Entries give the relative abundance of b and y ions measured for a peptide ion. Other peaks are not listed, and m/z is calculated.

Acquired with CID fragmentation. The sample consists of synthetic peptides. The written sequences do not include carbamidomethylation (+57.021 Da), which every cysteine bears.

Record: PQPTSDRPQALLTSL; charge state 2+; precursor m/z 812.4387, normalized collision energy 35
226.119 5 b2
320.182 27 y3
323.171 3 b3
391.693 3 b7++
424.219 10 b4
433.266 31 y4
440.220 4 b8++
504.249 15 b9++
511.251 10 b5
539.767 31 b10++
546.350 23 y5
557.317 14 y10++
596.309 154 b11++
617.387 13 y6
626.278 109 b6
651.357 3 y12++
652.852 404 b12++
699.883 385 y13++
703.375 367 b13++
745.445 8 y7
746.891 176 b14++
763.912 27 y14++
782.379 121 b7
842.498 55 y8
879.432 5 b8
998.599 140 y9
1007.490 69 b9
1078.528 92 b10
1113.626 32 y10
1191.612 163 b11
1200.658 58 y11
1301.706 21 y12
1304.696 102 b12
1398.759 999 y13
1405.743 11 b13
1492.775 1 b14

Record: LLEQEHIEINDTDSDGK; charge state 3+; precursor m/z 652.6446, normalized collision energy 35
204.134 40 y2
227.175 123 b2
261.114 26 y5++
311.638 19 y6++
319.161 5 y3
356.218 39 b3
375.693 13 b6++
406.193 58 y4
426.173 61 y8++
432.235 61 b7++
482.715 72 y9++
484.277 47 b4
496.756 212 b8++
521.220 103 y5
553.298 225 b9++
603.778 999 y11++
613.319 80 b5
622.268 758 y6
667.833 100 b11++
672.307 57 y12++
736.829 71 y13++
737.295 268 y7
750.378 80 b6
775.870 88 b13++
800.858 497 y14++
851.338 235 y8
863.462 57 b7
876.900 42 b15++
905.411 54 b16++
964.422 85 y9
992.505 103 b8
1093.464 55 y10
1105.589 81 b9
1206.548 19 y11
1219.632 19 b10
1334.659 2 b11
1343.607 7 y12

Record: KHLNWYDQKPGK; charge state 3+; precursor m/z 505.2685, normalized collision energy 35
147.113 12 y1
151.097 2 y3++
190.126 3 b3++
204.134 14 y2
215.145 10 y4++
247.148 7 b4++
266.161 21 b2
279.174 57 y5++
301.187 114 y3
336.687 27 y6++
340.187 25 b5++
379.245 51 b3
418.219 61 y7++
421.719 81 b6++
429.282 44 y4
479.233 144 b7++
493.288 328 b4
511.259 15 y8++
543.262 32 b8++
557.341 98 y5
568.280 79 y9++
607.309 55 b9++
624.822 163 y10++
672.367 176 y6
679.367 32 b5
684.346 144 b11++
693.352 999 y11++
835.431 46 y7
842.431 14 b6
957.458 64 b7
1021.510 7 y8
1085.516 14 b8
1135.553 7 y9
1213.611 3 b9

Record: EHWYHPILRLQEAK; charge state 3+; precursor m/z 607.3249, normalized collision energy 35
218.150 142 y2
227.098 11 b3++
238.129 1 y4++
267.109 79 b2
308.629 4 b4++
347.193 17 y3
377.159 8 b5++
429.264 14 y7++
453.188 71 b3
475.251 19 y4
482.227 27 b7++
534.332 380 y9++
538.769 11 b8++
588.335 48 y5
602.862 85 y10++
616.251 12 b4
673.362 132 b10++
684.393 420 y11++
737.391 36 b11++
744.436 15 y6
753.310 30 b5
777.433 999 y12++
801.912 152 b12++
837.431 109 b13++
845.962 16 y13++
850.363 29 b6
857.520 16 y7
963.447 3 b7
970.604 22 y8
1067.657 50 y9
1076.531 4 b8
1204.716 1 y10

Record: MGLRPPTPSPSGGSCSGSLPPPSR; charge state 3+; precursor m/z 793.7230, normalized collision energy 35
262.151 2 y2
277.158 53 y5++
359.204 17 y3
449.243 11 y9++
456.257 69 y4
458.254 60 b4
469.250 31 b9++
529.258 20 y10++
553.309 922 y5
555.307 30 b5
561.292 15 b11++
572.774 12 y11++
589.803 9 b12++
601.285 8 y12++
629.796 18 y13++
661.830 74 b14++
666.393 40 y6
721.838 87 y15++
741.845 55 b15++
753.408 212 b7
753.425 212 y7
765.354 47 y16++
785.361 158 b16++
810.447 55 y8
813.872 171 b17++
813.881 171 y17++
850.460 6 b8
857.388 64 b18++
897.479 44 y9
912.931 13 y19++
913.930 999 b19++
937.492 96 b9
961.457 86 y20++
1010.983 38 b21++
1034.545 2 b10
1057.510 21 y10
1059.509 17 b22++
1121.577 17 b11
1124.561 17 y23++
1144.542 9 y11
1178.599 15 b12
1201.563 6 y12
1235.620 21 b13
1258.584 4 y13
1345.616 4 y14
1442.669 4 y15
1826.852 21 b19

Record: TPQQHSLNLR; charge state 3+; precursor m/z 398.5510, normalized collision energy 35
175.119 35 y1
199.108 115 b2
258.169 10 y4++
288.203 38 y2
296.646 139 b5++
301.685 64 y5++
340.162 145 b6++
370.214 75 y6++
402.246 107 y3
434.243 61 y7++
453.725 13 b8++
455.225 23 b4
498.273 147 y8++
510.267 15 b9++
515.330 130 y4
546.799 999 y9++
592.284 49 b5
602.362 168 y5
679.316 6 b6
739.421 22 y6
792.400 1 b7
867.480 16 y7
906.443 1 b8
995.538 1 y8

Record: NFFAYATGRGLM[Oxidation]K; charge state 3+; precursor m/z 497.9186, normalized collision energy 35
147.113 2 y1
204.120 1 y3++
262.119 104 b2
294.148 1 y2
310.681 2 y5++
339.192 9 y6++
389.716 10 y7++
407.232 1 y3
409.187 54 b3
425.234 29 y8++
464.254 15 y4
480.224 35 b4
506.766 57 y9++
514.751 5 b9++
542.284 129 y10++
543.262 89 b10++
599.804 5 b11++
615.819 999 y11++
643.287 3 b5
673.322 5 b12++
677.376 7 y6
689.353 51 y12++
714.325 1 b6
778.424 1 y7
815.372 2 b7
849.461 2 y8
872.394 1 b8
1028.495 1 b9

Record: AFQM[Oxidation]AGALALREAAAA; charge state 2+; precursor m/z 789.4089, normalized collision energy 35
232.129 3 y3
303.166 6 y4
347.171 18 b3
432.209 17 y5
443.261 2 y9++
494.207 25 b4
507.291 2 y11++
565.244 46 b5
573.808 20 b11++
588.310 151 y6
616.327 12 y13++
622.265 20 b6
638.329 39 b12++
673.848 350 b13++
680.356 85 y14++
693.302 51 b7
701.394 150 y7
709.366 999 b14++
744.885 521 b15++
753.890 38 y15++
772.431 146 y8
806.387 53 b8
877.424 76 b9
885.515 77 y9
956.552 28 y10
990.508 97 b10
1013.574 89 y11
1084.611 39 y12
1146.609 57 b11
1231.646 23 y13
1275.651 25 b12
1346.688 57 b13
1359.705 5 y14
1417.726 9 b14

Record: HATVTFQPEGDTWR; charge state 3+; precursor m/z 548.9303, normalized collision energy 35
175.119 4 y1
205.113 3 b4++
209.103 3 b2
255.637 4 b5++
310.151 5 b3
329.171 113 b6++
361.198 6 y2
393.201 288 b7++
409.219 49 b4
430.698 999 y7++
441.727 13 b8++
462.246 67 y3
494.728 55 y8++
506.248 59 b9++
510.267 260 b5
534.759 22 b10++
568.262 10 y9++
577.273 14 y4
592.273 6 b11++
618.786 9 y10++
634.294 71 y5
642.796 18 b12++
657.336 130 b6
668.320 4 y11++
718.844 8 y12++
735.836 11 b13++
754.362 1 y13++
763.337 32 y6
785.394 620 b7
860.390 831 y7
882.447 2 b8
988.448 2 y8
1068.511 4 b10

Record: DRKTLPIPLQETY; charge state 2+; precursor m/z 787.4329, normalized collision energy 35
272.135 9 b2
283.129 17 y2
356.211 6 b6++
400.230 19 b3
412.171 13 y3
461.279 8 b8++
501.278 21 b4
517.821 15 b9++
540.230 36 y4
581.851 53 b10++
614.362 186 b5
646.372 127 b11++
653.314 18 y5
696.896 246 b12++
711.415 53 b6
729.919 418 y12++
750.367 669 y6
824.499 999 b7
863.451 22 y7
921.552 32 b8
960.504 375 y8
1034.636 131 b9
1073.588 49 y9
1162.694 71 b10
1174.635 11 y10
1291.737 27 b11
1302.730 16 y11
1392.785 2 b12

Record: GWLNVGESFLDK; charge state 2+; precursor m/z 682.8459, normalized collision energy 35
244.108 153 b2
262.140 39 y2
357.192 93 b3
375.224 36 y3
398.198 1 y7++
447.732 1 y8++
471.235 44 b4
504.753 4 y9++
522.292 66 y4
561.295 136 y10++
570.303 386 b5
609.324 135 y5
627.325 44 b6
654.335 20 y11++
738.367 103 y6
756.367 47 b7
795.388 999 y7
843.400 32 b8
894.457 199 y8
990.468 27 b9
1008.500 430 y9
1103.552 58 b10
1121.584 214 y10
1218.579 37 b11

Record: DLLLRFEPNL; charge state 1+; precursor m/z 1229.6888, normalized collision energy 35
342.202 3 b3
343.198 5 y3
455.286 19 b4
472.240 15 y4
611.388 121 b5
619.309 9 y5
758.456 136 b6
775.410 20 y6
887.499 363 b7
888.494 999 y7
984.551 75 b8
1001.578 80 y8
1098.594 120 b9
1114.662 287 y9

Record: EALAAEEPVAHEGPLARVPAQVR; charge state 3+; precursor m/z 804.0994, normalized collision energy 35
274.187 3 y2
314.171 25 b3
335.206 2 y6++
385.208 31 b4
402.246 11 y3
413.256 8 y7++
448.775 7 y8++
456.245 29 b5
473.283 11 y4
505.317 5 y9++
553.843 22 y10++
570.336 15 y5
582.354 140 y11++
585.288 44 b6
624.299 14 b12++
646.875 51 y12++
652.810 55 b13++
669.404 19 y6
701.336 17 b14++
714.330 64 b7
715.405 121 y13++
750.923 71 y14++
793.396 14 b16++
811.383 1 b8
848.984 999 y16++
871.447 8 b17++
896.542 15 y8
910.452 9 b9
913.505 437 y17++
920.981 21 b18++
969.508 37 b19++
978.026 554 y18++
981.489 12 b10
1005.026 28 b20++
1009.627 9 y9
1013.545 544 y19++
1049.064 331 y20++
1069.055 7 b21++
1105.606 50 y21++
1106.679 19 y10
1118.548 15 b11
1118.590 15 b22++
1163.701 13 y11
1247.590 29 b12
1304.612 4 b13